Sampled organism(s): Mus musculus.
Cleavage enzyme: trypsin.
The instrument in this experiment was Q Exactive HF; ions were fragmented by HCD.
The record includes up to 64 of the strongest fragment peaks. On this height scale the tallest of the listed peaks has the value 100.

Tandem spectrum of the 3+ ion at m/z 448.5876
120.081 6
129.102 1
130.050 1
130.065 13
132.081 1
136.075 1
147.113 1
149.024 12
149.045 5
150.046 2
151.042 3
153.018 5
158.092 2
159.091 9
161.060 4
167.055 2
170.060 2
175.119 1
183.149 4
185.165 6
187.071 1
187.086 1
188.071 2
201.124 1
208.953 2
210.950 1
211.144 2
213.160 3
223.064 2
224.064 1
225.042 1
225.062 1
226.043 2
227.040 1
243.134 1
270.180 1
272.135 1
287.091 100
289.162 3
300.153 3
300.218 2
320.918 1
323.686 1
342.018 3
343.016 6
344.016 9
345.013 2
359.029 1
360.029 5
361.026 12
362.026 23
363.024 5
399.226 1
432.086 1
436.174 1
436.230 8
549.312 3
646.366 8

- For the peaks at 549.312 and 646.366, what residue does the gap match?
  A residue mass of 97.053, that of proline (P), matches the observed gap of 97.054.

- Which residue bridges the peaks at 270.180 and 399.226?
  The residue matching the gap of 129.046 is glutamate (E), residue mass 129.043.

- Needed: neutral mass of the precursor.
  1342.741 Da. Working: subtract the proton mass 1.00728 from the m/z, then multiply by 3.

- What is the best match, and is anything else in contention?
  - VLGELWPLFGGR (prob. 0.99)

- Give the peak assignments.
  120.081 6 imm F
129.102 1 ?
130.050 1 ?
130.065 13 ?
132.081 1 ?
136.075 1 ?
147.113 1 ?
149.024 12 ?
149.045 5 ?
150.046 2 ?
151.042 3 ?
153.018 5 ?
158.092 2 y(1)-NH3
159.091 9 imm W
161.060 4 ?
167.055 2 ?
170.060 2 ?
175.119 1 y(1)
183.149 4 ?
185.165 6 a(2)
187.071 1 ?
187.086 1 ?
188.071 2 ?
201.124 1 ?
208.953 2 ?
210.950 1 ?
211.144 2 ?
213.160 3 b(2)
223.064 2 ?
224.064 1 ?
225.042 1 ?
225.062 1 ?
226.043 2 ?
227.040 1 ?
243.134 1 ?
270.180 1 b(3)
272.135 1 y(3)-NH3
287.091 100 ?
289.162 3 y(3)
300.153 3 ?
300.218 2 ?
320.918 1 ?
323.686 1 y(6)++
342.018 3 ?
343.016 6 ?
344.016 9 ?
345.013 2 ?
359.029 1 ?
360.029 5 ?
361.026 12 ?
362.026 23 ?
363.024 5 ?
399.226 1 b(4)
432.086 1 ?
436.174 1 ?
436.230 8 y(4)
549.312 3 y(5)
646.366 8 y(6)

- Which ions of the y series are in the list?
  y1, y3, y4, y5 and y6.

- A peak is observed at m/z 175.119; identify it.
  The peak at m/z 175.119 is the ion y(1), which here means the last residue (R), charge 1+.

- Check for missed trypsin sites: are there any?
  Zero.

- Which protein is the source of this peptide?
  ATP-binding cassette sub-family D member 3 (Abcd3, P55096), residues 485 to 496.